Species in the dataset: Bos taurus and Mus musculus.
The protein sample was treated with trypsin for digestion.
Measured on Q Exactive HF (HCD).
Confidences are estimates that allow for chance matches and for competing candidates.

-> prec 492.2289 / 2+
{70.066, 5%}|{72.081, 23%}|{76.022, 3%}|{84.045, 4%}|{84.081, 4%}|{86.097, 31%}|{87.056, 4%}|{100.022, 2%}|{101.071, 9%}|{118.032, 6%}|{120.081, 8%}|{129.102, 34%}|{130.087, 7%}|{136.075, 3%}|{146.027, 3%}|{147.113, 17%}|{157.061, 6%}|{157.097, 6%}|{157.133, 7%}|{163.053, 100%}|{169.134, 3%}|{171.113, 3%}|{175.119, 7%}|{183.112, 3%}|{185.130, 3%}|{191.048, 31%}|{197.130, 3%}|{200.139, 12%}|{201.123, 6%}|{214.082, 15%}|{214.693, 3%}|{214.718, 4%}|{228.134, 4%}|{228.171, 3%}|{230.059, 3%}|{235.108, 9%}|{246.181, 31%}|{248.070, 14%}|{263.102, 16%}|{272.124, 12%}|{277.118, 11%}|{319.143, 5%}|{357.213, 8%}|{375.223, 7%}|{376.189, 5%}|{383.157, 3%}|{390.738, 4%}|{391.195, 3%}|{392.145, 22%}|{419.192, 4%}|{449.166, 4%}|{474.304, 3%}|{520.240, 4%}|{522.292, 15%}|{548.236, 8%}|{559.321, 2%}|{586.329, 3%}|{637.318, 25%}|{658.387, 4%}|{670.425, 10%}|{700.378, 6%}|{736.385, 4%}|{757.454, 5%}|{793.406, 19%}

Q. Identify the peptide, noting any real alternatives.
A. SCGVDFEVK
Match confidence: very strong, 99%

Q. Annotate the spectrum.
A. 72.081 (imm(V)), 84.045 (imm(E-H2O)), 84.081 (imm(K-NH3)), 120.081 (imm(F)), 129.102 (y1-H2O), 130.087 (y1-NH3), 147.113 (y1), 157.097 (int(GV)), 163.053 (a2), 191.048 (b2), 228.171 (y2-H2O), 230.059 (b3-H2O), 235.108 (int(DF-CO)), 246.181 (y2), 248.070 (b3), 263.102 (int(DF)), 272.124 (int(GVD)), 277.118 (int(FE)), 357.213 (y3-H2O), 375.223 (y3), 376.189 (int(FEV)), 392.145 (int(DFE)), 419.192 (int(GVDF)), 522.292 (y4), 637.318 (y5), 736.385 (y6), 793.406 (y7)

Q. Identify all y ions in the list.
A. y1, y2, y3, y4, y5, y6 and y7.

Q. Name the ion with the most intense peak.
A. The ion at m/z 163.053 is a2, corresponding to the first 2 residues (SC), charge 1+, minus CO.

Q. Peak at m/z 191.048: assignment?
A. The ion at m/z 191.048 is b2, corresponding to the first 2 residues (SC), charge 1+.

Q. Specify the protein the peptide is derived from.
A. S-arrestin (Sag, P20443, Mus musculus), residues 143 to 151.